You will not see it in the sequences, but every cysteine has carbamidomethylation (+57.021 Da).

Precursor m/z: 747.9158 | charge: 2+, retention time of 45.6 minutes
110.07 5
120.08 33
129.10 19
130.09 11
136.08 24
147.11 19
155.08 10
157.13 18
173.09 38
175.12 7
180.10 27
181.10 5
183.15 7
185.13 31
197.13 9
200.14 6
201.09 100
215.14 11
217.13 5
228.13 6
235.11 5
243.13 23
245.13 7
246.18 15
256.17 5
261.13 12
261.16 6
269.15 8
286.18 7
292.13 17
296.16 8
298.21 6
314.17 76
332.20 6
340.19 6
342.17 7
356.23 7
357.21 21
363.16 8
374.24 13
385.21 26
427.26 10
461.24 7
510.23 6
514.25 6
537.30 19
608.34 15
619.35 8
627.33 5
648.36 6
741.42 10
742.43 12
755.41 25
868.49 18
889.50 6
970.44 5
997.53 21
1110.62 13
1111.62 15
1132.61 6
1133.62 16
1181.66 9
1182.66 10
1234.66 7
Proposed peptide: AELALEIFAYQVK
Confidence: 99%
Formula: C71H111N15O20; Mass error: +2.7 ppm; Share of listed intensity explained: 78%; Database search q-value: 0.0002; Protein: Acetate kinase (ackA, L7VPA4); Residues: 297-309; Precursor neutral mass: 1493.817 Da
Fragment annotation:
110.07 5 ?
120.08 33 F immonium
129.10 19 y_1-H2O
130.09 11 y_1-NH3
136.08 24 Y immonium
147.11 19 y_1
155.08 10 ?
157.13 18 int LA-CO
173.09 38 a_2
175.12 7 ?
180.10 27 ?
181.10 5 ?
183.15 7 ?
185.13 31 int LA
197.13 9 ?
200.14 6 int QV-CO
201.09 100 b_2
215.14 11 int EL-CO
217.13 5 ?
228.13 6 int QV
235.11 5 int AY
243.13 23 int EL
245.13 7 ?
246.18 15 y_2
256.17 5 ?
261.13 12 ?
261.16 6 int IF
269.15 8 ?
286.18 7 a_3
292.13 17 int YQ
296.16 8 b_3-H2O
298.21 6 int LAL
314.17 76 b_3
332.20 6 int IFA
340.19 6 ?
342.17 7 ?
356.23 7 ?
357.21 21 y_3-NH3
363.16 8 int AYQ
374.24 13 y_3
385.21 26 b_4
427.26 10 int ELAL
461.24 7 int EIFA
510.23 6 int FAYQ
514.25 6 ?
537.30 19 y_4
608.34 15 y_5
619.35 8 ?
627.33 5 b_6
648.36 6 ?
741.42 10 ?
742.43 12 ?
755.41 25 y_6
868.49 18 y_7
889.50 6 ?
970.44 5 ?
997.53 21 y_8
1110.62 13 y_9
1111.62 15 y_9 isotope
1132.61 6 ?
1133.62 16 ?
1181.66 9 y_10
1182.66 10 y_10 isotope
1234.66 7 ?

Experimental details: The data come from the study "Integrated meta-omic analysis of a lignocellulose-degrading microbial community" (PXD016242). Conditions of this sample: organism: SEM1b microbial consortium (Ruminiclostridium thermocellum, Coprothermobacter proteolyticus, Methanothermobacter thermautotrophicus and others); material: cells from culture; medium: spruce cellulose medium; time: 13 h. Proteins were proteolysed with trypsin. The peptide ions were fragmented by HCD; the mass spectrometer was Q Exactive.